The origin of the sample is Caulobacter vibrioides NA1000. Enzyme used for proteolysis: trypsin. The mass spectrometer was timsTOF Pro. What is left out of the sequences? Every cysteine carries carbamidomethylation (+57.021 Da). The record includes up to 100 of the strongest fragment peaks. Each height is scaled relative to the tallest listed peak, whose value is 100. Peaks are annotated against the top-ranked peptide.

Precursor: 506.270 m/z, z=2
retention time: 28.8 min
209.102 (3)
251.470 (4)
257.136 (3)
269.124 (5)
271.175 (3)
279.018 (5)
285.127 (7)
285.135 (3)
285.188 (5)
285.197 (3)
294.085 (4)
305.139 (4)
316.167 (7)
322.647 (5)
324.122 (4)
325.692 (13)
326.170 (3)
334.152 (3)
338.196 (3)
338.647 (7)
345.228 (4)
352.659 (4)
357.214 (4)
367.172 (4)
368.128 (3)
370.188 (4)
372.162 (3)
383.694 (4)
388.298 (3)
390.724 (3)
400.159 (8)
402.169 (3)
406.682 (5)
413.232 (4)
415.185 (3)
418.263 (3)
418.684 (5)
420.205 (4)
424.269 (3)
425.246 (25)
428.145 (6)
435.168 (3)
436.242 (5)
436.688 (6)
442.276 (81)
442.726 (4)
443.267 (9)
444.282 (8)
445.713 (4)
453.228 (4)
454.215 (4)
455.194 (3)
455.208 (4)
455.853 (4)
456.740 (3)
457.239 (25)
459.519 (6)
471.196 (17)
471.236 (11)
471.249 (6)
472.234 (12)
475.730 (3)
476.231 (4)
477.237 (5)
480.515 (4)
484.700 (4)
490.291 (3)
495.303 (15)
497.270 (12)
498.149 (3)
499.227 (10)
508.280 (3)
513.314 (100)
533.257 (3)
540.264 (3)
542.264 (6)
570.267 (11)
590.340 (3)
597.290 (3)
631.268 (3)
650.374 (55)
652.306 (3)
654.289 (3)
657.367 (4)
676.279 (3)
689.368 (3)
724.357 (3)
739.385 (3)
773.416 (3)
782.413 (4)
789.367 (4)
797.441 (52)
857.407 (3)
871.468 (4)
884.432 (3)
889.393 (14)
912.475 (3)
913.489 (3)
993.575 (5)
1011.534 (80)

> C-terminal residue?
Arginine (R).

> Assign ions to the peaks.
y3 at 345.228; y4 at 442.276; y5 at 513.314; y6 at 650.374; y6^2+ at 325.692; y7 at 797.441; y8 at 912.475; y8^2+ at 456.740; b4 at 499.227; b5 at 570.267; y2-NH3 at 271.175; y4-H2O at 424.269; y4-NH3 at 425.246; a4 at 471.236; p-H2O^2+ at 497.270; p at 1011.534; int HA at 209.102; int FH at 285.135; int DFH at 400.159; int DFHA at 471.196

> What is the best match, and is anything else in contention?
VDFHAPGLR (0.99)

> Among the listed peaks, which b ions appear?
b4 and b5.